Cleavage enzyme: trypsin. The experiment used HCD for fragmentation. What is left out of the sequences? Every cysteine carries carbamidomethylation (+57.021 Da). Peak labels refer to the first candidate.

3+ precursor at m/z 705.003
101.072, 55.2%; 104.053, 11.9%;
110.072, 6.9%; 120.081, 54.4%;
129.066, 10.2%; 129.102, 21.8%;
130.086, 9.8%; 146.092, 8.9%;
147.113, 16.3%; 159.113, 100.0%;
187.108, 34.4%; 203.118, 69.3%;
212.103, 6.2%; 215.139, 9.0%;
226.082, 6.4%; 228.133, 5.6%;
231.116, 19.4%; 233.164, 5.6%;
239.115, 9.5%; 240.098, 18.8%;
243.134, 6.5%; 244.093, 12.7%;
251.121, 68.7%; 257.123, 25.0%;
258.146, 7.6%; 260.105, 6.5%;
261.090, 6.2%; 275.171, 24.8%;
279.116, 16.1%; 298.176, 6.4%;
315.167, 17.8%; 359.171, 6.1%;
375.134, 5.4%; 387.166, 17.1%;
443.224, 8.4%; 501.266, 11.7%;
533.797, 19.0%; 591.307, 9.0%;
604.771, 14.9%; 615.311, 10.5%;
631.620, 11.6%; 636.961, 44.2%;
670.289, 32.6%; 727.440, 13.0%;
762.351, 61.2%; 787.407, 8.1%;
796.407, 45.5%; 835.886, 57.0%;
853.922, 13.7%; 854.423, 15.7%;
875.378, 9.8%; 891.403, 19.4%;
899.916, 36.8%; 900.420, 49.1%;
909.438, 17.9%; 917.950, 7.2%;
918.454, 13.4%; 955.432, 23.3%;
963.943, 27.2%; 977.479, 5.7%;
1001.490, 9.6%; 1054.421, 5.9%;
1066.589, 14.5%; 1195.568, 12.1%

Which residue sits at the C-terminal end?
Residue: lysine (K).

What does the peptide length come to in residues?
A total of 19 residues.

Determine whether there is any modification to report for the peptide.
No.

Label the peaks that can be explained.
101.07 [immonium Q] | 104.05 [immonium M] | 120.08 [immonium F] | 129.07 [internal GA] | 129.10 [y1-H2O] | 130.09 [y1-NH3] | 147.11 [y1] | 159.11 [a2] | 187.11 [b2] | 228.13 [internal VQ] | 257.12 [internal QQ] | 258.15 [y3-NH3] | 275.17 [y3] | 315.17 [b3] | 443.22 [b4] | 591.31 [y6] | 604.77 [y11++] | 670.29 [y12++] | 762.35 [y14++] | 835.89 [y15++] | 891.40 [y16-NH3++] | 899.92 [y16++] | 900.42 [y16++ 13C] | 955.43 [y17-NH3++] | 963.94 [y17++]

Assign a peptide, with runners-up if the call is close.
SVQQFLAMCDRGETSQGAK
ID confidence: probable
Close rivals: n/a

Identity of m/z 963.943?
The peak at m/z 963.943 belongs to y17++, i.e. the last 17 residues (QQFLAMCDRGETSQGAK), charge 2+.

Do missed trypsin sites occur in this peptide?
Missed cleavages: 1; C-terminal to R11.